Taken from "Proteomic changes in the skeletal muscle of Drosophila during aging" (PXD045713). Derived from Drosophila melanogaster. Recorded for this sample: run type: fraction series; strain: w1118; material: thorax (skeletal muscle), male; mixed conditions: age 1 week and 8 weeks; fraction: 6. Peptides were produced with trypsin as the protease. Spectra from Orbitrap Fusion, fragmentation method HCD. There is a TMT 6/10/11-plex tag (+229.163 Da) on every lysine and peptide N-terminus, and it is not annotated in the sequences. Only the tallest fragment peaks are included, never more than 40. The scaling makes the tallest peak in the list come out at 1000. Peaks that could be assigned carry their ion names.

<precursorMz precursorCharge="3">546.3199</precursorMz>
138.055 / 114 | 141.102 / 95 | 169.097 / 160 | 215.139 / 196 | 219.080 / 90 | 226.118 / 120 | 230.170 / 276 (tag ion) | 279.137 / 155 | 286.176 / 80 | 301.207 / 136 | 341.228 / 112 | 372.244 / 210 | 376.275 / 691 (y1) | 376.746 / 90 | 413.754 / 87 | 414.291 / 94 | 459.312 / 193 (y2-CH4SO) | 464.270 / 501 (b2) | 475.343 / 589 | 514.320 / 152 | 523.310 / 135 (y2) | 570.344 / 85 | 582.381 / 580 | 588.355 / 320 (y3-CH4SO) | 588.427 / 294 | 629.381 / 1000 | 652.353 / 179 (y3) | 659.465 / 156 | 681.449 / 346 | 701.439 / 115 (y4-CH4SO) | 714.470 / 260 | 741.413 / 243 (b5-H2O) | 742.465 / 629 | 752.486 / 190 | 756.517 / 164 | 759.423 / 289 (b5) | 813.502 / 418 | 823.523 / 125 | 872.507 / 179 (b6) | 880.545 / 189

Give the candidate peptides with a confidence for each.
1. SFPPTLIEM[+15.9949]K, very high, 99%
Probably mixed in: AAPLVAAGPAIVK (3+, m/z 546.02): 372.244 is b2, 475.343 is y2, 582.381 is b4, 588.427 is y3, 659.465 is y4, 681.449 is b5, 752.486 is b6, 756.517 is y5, 823.523 is b7, 880.545 is b8